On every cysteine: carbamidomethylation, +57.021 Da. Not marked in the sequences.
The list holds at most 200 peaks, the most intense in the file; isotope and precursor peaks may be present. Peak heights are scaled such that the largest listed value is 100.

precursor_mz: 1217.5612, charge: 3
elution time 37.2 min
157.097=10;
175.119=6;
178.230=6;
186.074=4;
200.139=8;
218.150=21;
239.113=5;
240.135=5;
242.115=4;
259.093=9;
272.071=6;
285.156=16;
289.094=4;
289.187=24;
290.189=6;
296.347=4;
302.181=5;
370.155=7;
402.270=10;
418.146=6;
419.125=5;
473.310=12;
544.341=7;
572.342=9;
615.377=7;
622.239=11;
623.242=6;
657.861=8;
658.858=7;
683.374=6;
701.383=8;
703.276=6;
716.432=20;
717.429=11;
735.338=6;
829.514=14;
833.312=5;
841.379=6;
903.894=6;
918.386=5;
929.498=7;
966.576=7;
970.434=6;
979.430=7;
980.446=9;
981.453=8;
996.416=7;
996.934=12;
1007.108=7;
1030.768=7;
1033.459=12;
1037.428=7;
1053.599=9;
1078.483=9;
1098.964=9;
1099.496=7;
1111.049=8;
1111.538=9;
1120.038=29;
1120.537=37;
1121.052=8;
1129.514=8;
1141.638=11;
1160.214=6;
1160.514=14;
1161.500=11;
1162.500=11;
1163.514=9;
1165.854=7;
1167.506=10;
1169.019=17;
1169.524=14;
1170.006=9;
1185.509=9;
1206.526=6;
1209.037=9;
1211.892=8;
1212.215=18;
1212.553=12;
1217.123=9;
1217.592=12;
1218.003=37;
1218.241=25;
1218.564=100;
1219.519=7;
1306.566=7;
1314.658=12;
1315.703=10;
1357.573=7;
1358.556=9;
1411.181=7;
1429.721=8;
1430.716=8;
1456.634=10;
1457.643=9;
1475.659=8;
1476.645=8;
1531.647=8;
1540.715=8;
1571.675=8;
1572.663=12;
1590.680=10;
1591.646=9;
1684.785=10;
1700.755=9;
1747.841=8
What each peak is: 289.187 (y(3)+), 218.150 (y(2)+), 716.432 (y(8)+), 285.156 (b(3)+), 829.514 (y(9)+), 473.310 (y(5)+), 1572.663 (b(13)-H2O+), 717.429 (y(8)+ isotope), 402.270 (y(4)+), 1590.680 (b(13)+), 157.097 (b(2)+), 1053.599 (y(11)+), 1430.716 (y(15)+ isotope), 1211.892 (precursor-NH3+++), 657.861 (y(14)++), 1429.721 (y(15)+), 200.139 (y(2)-H2O+), 1475.659 (b(12)+), 966.576 (y(10)+), 996.416 (b(18)++), 615.377 (y(7)+), 544.341 (y(6)+), 703.276 (b(6)+), 290.189 (y(3)+ isotope), 419.125 (int(CEE))
Likeliest peptide: GVQCEEEEEEKKDSGVASTEDSSSSHITAAALAAK
Match confidence: 99%
Not ruled out: none in contention
Chemical formula: C147H240N42O64S
Calculated monoisotopic mass: 3649.6537 Da
Intensity explained: 23%
Protein match: Gephyrin (Gphn, Q8BUV3)
Position in protein: 209-243
Organism: Mus musculus
Precursor neutral mass: 3649.662 Da

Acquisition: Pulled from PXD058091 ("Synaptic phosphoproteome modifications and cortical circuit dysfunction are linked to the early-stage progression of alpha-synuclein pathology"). The sample was sourced from Mus musculus. Recorded for this sample: strain: C57; material: sensorimotor cortex homogenate; treatment: alpha-synuclein preformed fibrils; time: 3 months post-injection; extract: phosphopeptide enrichment (PolyMAC). The protein sample was treated with trypsin for digestion. Instrument: Orbitrap Fusion Lumos, HCD.